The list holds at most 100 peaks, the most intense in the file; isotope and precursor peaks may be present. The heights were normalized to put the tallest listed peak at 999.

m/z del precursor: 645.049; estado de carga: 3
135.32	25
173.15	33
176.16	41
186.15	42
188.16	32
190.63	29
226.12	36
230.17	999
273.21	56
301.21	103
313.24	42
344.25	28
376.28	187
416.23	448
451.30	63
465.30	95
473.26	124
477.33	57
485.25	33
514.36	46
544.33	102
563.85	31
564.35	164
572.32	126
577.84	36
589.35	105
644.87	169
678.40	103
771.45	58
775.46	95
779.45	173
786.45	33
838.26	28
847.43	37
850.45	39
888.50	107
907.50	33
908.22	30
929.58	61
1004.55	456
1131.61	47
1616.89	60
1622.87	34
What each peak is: {"226.12": "int. PQ", "230.17": "intact tag", "273.21": "a1", "301.21": "b1", "376.28": "y1", "416.23": "b2", "465.30": "b5 2+", "473.26": "b3", "477.33": "y2", "514.36": "int. GVK[TMT6plex]", "544.33": "a4", "564.35": "y3", "572.32": "b4", "577.84": "b7 2+", "678.40": "y4", "779.45": "y5", "907.50": "y6", "929.58": "b5", "1004.55": "y7"}
Likeliest peptide: [TMT6plex]-ADGVK[TMT6plex]PQTNSTK[TMT6plex] (confidence 99%)
Share of listed intensity explained: 73% | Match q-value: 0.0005 | Order taken from the database: none

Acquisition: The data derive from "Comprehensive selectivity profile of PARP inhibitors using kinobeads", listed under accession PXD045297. The sample was obtained from Homo sapiens. Sample details: material: lysate mix of HEK293, K-562, HepG2 cells and placenta; method: kinobeads pull-down, TMT labelled. Protein digestion was performed with trypsin.